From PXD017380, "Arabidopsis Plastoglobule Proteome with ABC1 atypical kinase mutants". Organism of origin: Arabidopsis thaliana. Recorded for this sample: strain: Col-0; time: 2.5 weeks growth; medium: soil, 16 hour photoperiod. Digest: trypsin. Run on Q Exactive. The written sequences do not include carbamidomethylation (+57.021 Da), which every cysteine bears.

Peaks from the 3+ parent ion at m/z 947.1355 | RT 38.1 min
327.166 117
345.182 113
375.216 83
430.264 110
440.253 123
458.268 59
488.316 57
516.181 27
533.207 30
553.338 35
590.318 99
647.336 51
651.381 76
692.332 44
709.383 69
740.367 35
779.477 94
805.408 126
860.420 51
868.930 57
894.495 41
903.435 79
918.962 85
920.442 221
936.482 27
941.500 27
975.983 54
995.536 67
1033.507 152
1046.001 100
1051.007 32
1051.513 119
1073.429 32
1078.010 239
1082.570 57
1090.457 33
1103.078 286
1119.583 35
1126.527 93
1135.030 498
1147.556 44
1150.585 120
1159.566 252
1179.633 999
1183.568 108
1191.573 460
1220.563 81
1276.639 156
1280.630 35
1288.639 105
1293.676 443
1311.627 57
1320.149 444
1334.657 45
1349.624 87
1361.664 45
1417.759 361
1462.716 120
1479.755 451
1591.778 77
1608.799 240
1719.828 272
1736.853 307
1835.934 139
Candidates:
  TVSGIINGM(+15.99)DVQEWNPSTDKYIDIK [99%]
Mods: oxidation on M9
Formula: C124H195N31O43S
Calculated monoisotopic mass: 2838.3746 Da
Mass error: +3.6 ppm
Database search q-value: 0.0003
Order taken from the database: T1-V2, G8-M9, I22-K25
Fragment matches:
b4-H2O	327.17
b4	345.18
b5-H2O	440.25
b5	458.27
y4	488.32
b6-H2O	553.34
y10++	590.32
y11++	647.34
y5	651.38
int PSTDKY	692.33
y12++	740.37
y6	779.48
y14-NH3++	860.42
y14++	868.93
y7	894.50
y16++	975.98
y8	995.54
y18++	1078.01
y9	1082.57
y19-NH3++	1126.53
y19++	1135.03
y10	1179.63
y20++	1191.57
y22++	1276.64
y11	1293.68
y23-NH3++	1311.63
y23++	1320.15
y12-NH3	1462.72
y12	1479.76
y13-NH3	1591.78
y13	1608.80
y14-NH3	1719.83
y14	1736.85
y15	1835.93